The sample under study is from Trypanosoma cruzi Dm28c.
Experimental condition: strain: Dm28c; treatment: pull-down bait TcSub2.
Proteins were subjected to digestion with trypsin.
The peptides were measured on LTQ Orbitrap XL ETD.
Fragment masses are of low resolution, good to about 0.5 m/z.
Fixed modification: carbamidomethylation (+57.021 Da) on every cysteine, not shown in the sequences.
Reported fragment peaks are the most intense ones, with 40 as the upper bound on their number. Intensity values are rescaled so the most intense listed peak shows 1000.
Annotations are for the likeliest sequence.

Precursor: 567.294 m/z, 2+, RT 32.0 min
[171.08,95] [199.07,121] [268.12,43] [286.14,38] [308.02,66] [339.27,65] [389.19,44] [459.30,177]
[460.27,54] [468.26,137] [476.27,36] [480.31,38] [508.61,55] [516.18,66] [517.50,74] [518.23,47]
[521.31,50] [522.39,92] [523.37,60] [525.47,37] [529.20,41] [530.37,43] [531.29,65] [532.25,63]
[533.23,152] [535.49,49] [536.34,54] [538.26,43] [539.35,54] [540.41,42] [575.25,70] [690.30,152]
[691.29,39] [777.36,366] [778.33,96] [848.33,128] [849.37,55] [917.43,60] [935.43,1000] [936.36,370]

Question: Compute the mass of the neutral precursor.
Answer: A neutral mass of 1132.573 Da follows from (m/z − 1.00728) × 2.

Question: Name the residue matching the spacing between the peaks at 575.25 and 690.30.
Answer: Difference 115.05, in line with aspartate (D) (residue mass 115.03).

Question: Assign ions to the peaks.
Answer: [(171.08, "a2"), (199.07, "b2"), (268.12, "b3-H2O"), (286.14, "b3"), (339.27, "b4-H2O"), (389.19, "y3"), (459.30, "y9-H2O^2"), (460.27, "y4"), (468.26, "y9^2"), (531.29, "a6"), (575.25, "y5"), (690.30, "y6"), (691.29, "y6 M+1"), (777.36, "y7"), (778.33, "y7 M+1"), (848.33, "y8"), (849.37, "y8 M+1"), (917.43, "y9-H2O"), (935.43, "y9"), (936.36, "y9 M+1")]

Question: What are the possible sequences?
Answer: VVSASDDATLR (0.99)

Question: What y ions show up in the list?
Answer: y3, y4, y5, y6, y7, y8 and y9.

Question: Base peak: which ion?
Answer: The peak at m/z 935.43 comes from y9, that is, the last 9 residues (SASDDATLR), charge 1+.